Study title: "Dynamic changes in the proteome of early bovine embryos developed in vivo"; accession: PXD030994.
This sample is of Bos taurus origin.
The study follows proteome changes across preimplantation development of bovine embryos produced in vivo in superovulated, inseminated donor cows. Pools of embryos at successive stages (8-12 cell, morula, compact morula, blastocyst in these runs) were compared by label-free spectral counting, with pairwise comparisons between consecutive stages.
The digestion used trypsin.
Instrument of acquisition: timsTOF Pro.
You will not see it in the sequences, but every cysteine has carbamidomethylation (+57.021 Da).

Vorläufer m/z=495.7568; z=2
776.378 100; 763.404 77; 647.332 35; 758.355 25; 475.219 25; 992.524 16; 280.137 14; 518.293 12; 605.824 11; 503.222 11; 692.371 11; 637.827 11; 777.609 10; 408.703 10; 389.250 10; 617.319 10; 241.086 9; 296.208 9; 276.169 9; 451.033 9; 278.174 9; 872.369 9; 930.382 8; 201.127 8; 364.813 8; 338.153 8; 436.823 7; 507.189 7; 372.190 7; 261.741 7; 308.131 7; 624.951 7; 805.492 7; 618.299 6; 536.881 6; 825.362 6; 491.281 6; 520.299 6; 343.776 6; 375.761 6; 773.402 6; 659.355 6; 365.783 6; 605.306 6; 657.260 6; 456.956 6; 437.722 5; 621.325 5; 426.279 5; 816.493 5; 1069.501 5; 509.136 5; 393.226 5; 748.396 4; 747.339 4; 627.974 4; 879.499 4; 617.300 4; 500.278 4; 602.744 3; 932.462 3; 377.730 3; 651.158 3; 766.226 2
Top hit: TLEEELTR
Confidence in the match: 0.99
PTMs: none
Formula: C41H71N11O17
Precursor mass error: -3.9 ppm
Protein: Kinesin-like protein (KIFC1, A0AAA9SUF6)
Measured neutral mass: 989.499 Da
Order not shown by the fragments: T1-L2, T7-R8
Peak assignments:
776.378 100 = y_6; 763.404 77 = unassigned; 647.332 35 = y_5; 758.355 25 = unassigned; 475.219 25 = unassigned; 992.524 16 = unassigned; 280.137 14 = unassigned; 518.293 12 = y_4; 605.824 11 = unassigned; 503.222 11 = unassigned; 692.371 11 = unassigned; 637.827 11 = unassigned; 777.609 10 = unassigned; 408.703 10 = unassigned; 389.250 10 = y_3; 617.319 10 = unassigned; 241.086 9 = unassigned; 296.208 9 = unassigned; 276.169 9 = y_2; 451.033 9 = unassigned; 278.174 9 = unassigned; 872.369 9 = unassigned; 930.382 8 = unassigned; 201.127 8 = unassigned; 364.813 8 = unassigned; 338.153 8 = unassigned; 436.823 7 = unassigned; 507.189 7 = unassigned; 372.190 7 = unassigned; 261.741 7 = unassigned; 308.131 7 = unassigned; 624.951 7 = unassigned; 805.492 7 = unassigned; 618.299 6 = unassigned; 536.881 6 = unassigned; 825.362 6 = unassigned; 491.281 6 = unassigned; 520.299 6 = unassigned; 343.776 6 = unassigned; 375.761 6 = unassigned; 773.402 6 = unassigned; 659.355 6 = unassigned; 365.783 6 = unassigned; 605.306 6 = unassigned; 657.260 6 = unassigned; 456.956 6 = unassigned; 437.722 5 = unassigned; 621.325 5 = unassigned; 426.279 5 = unassigned; 816.493 5 = unassigned; 1069.501 5 = unassigned; 509.136 5 = unassigned; 393.226 5 = unassigned; 748.396 4 = unassigned; 747.339 4 = unassigned; 627.974 4 = unassigned; 879.499 4 = unassigned; 617.300 4 = unassigned; 500.278 4 = y_4-H2O; 602.744 3 = unassigned; 932.462 3 = unassigned; 377.730 3 = unassigned; 651.158 3 = unassigned; 766.226 2 = unassigned